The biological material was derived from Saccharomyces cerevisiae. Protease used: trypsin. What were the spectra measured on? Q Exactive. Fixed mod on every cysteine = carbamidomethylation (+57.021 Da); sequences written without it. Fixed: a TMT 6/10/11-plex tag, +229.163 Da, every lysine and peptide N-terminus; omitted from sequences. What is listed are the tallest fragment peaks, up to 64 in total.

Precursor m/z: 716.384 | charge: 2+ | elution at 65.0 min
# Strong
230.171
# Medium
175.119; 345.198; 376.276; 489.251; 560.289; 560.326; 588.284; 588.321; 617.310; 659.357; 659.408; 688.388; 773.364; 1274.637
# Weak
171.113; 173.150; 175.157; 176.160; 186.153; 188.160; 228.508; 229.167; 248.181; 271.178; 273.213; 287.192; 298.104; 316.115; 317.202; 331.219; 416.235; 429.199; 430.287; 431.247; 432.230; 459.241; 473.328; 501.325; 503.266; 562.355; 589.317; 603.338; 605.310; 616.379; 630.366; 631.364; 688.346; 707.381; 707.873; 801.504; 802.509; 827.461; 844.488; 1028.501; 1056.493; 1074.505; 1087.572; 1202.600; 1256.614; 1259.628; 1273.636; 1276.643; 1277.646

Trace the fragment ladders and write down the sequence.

Precursor record: m/z 716.384 | charge 2+ | neutral mass 1430.753 Da.

From the C-terminus, the y series, with water plus one proton (19.018) as its origin:
y1 376.276: +357.258 = K(+229.16)
y2 562.355: +186.079 = W
y3 659.408: +97.053 = P
y5 844.488: +185.080 = possibly A + N, or G + Q
y7 1087.572: +243.084 = possibly D + Q, or E + N, or G + W
End of the y ladder to MH+: 344.19 = D with the terminal +229.16

With a proton (1.007) as the starting point, the b ladder from the N-terminus reads:
b1 345.198: +344.191 = D with the terminal +229.16
b2 459.241: +114.043 = N
b3 588.284: +129.043 = E
b5 773.364: +185.080 = possibly A + N, or G + Q
b7 1056.493: +283.129 = possibly P + W
The last b ion falls 357.26 short of MH+ minus water, which corresponds to K(+229.16)

Putting the steps together: DNE[gap 185.080]PWK. This is not a full sequence.

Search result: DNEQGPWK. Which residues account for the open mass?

Gap 185.080 -> QG (185.080)
Its calculated mass is 1430.756 Da, and the precursor gives 1430.753.

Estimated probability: 0.99
Ion assignments:
| m/z | ion |
|---|---|
| 230.171 | tag ion |
| 317.202 | a1 |
| 345.198 | b1 |
| 376.276 | y1 |
| 431.247 | a2 |
| 459.241 | b2 |
| 560.289 | a3 |
| 562.355 | y2 |
| 588.284 | b3 |
| 659.408 | y3 |
| 707.381 | precursor-H2O^2 |
| 707.873 | precursor-NH3^2 |
| 773.364 | b5 |
| 827.461 | y5-NH3 |
| 844.488 | y5 |
| 1028.501 | a7 |
| 1056.493 | b7 |
| 1087.572 | y7 |